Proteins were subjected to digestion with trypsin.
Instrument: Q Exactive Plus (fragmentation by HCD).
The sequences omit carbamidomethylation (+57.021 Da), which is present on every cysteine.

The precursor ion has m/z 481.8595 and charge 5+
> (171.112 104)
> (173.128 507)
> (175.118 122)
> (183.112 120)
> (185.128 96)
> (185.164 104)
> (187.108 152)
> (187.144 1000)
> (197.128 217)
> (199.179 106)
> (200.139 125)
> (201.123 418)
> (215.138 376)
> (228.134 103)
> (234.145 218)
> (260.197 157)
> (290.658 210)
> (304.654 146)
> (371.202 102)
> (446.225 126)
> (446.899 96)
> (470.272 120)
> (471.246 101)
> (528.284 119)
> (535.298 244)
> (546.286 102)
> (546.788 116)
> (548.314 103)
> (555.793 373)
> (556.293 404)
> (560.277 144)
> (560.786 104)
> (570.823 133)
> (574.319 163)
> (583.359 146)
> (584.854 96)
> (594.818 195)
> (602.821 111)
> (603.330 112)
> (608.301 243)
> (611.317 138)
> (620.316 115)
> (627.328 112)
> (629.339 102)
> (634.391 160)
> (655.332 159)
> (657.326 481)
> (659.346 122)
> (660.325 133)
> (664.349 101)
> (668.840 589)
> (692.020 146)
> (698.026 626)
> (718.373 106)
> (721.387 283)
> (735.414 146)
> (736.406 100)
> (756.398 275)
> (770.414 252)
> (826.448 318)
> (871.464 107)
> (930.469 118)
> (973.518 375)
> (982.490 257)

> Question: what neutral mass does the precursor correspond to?
Neutral mass = 5 × (m/z − 1.00728) = 2404.261 Da.

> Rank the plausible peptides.
VTITGRNVEVPEHFAERVHSK (confidence 0.99)

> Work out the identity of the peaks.
ion	m/z
y2	234.145
y3	371.202
y4	470.272
y7	826.448
y8	973.518
y9^2+	555.793
y10^2+	620.316
y11^2+	668.840
y11^3+	446.225
y12^2+	718.373
y17^3+	664.349
y18^3+	698.026
b2	201.123
b10^2+	535.298
y9-H2O^2+	546.788
y10-H2O^2+	611.317
y11-NH3^2+	660.325
b2-H2O	183.112
a2	173.128
y9^2+ isotope	556.293

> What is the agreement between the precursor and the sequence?
Theoretical m/z = 481.8595, thus error = 0.0 ppm.

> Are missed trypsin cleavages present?
missed=2; after R6 and R17.

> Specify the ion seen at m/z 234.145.
That's y2 at m/z 234.145, in other words the last 2 residues (SK), charge 1+.